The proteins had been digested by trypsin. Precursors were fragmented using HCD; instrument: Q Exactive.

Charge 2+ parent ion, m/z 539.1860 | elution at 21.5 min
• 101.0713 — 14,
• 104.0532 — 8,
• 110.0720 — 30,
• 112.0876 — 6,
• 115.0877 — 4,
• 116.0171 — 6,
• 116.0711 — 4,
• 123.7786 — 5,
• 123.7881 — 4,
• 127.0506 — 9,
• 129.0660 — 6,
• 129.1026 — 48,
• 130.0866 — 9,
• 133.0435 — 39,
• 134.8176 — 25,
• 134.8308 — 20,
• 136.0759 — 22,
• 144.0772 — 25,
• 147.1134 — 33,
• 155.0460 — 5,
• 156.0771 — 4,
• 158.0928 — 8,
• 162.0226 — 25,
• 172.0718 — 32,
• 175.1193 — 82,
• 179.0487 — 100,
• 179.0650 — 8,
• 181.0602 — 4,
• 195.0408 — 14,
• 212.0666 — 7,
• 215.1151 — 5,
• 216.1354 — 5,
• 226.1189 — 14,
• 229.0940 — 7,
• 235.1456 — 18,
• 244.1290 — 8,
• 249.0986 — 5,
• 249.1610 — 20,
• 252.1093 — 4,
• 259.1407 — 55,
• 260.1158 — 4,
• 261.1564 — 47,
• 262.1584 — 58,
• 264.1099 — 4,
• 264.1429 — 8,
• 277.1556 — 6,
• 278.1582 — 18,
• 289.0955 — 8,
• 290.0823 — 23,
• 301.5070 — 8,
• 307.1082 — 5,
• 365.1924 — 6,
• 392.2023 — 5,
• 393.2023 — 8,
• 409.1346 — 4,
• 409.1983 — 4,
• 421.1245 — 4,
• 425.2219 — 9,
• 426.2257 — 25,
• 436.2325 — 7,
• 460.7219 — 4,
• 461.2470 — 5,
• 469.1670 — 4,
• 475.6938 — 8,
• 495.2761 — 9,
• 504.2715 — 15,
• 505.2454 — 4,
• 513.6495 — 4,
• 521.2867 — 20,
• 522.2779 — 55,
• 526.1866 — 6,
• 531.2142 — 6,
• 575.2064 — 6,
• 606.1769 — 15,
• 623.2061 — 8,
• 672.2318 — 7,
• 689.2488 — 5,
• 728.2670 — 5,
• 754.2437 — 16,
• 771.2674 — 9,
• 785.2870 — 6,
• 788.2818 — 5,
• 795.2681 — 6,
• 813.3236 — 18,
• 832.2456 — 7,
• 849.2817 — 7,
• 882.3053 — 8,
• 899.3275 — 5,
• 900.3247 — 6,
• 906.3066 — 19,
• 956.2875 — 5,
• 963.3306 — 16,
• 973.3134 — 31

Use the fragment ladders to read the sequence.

The precursor at m/z 539.1860 with charge 2+ has a neutral mass of 1076.357 Da.

For the y series, read from the C-terminus and start from water plus a proton (19.018):
y1 179.0487: +160.0309 = C(+57.02)
y2 307.1082: +128.0595 = Q
y4 575.2064: +268.0982 = a gap, perhaps H + M
y5 689.2488: +114.0424 = N
y6 849.2817: +160.0329 = C(+57.02)
y7 906.3066: +57.0249 = G
y8 963.3306: +57.0240 = G
From the final y ion to the full peptide (MH+): 114.03 = N

Starting from a proton (1.007), the b series reads from the N-terminus:
b2 172.0718: +171.0645 = a gap, perhaps G + N
b3 229.0940: +57.0222 = G
b? 771.2674: +542.1734 = a gap of unknown composition
b? 899.3275: +128.0601 = Q
(MH+ - H2O) less the final b ion: 160.03 = C(+57.02)

Reading, N- to C-terminus: NGGC[Carbamidomethyl]N<gap 268.0982>QC[Carbamidomethyl] (unresolved stretches are given as masses).

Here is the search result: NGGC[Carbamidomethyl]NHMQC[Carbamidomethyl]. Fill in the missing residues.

268.0982: HM, 268.099 by calculation
The whole peptide comes to 1076.359 Da, against 1076.357 measured.

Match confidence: 99%
Annotation: 101.0713 Imm-Q; 104.0532 Imm-M; 110.0720 Imm-H; 133.0435 Imm-C(cam); 144.0772 a2; 155.0460 b2-NH3; 172.0718 b2; 179.0487 y1; 212.0666 b3-NH3; 229.0940 b3; 289.0955 y2-H2O; 290.0823 y2-NH3; 307.1082 y2; 421.1245 y3-NH3; 575.2064 y4; 623.2061 b6-NH3; 672.2318 y5-NH3; 689.2488 y5; 754.2437 b7-NH3; 771.2674 b7; 832.2456 y6-NH3; 849.2817 y6; 882.3053 b8-NH3; 899.3275 b8; 906.3066 y7; 963.3306 y8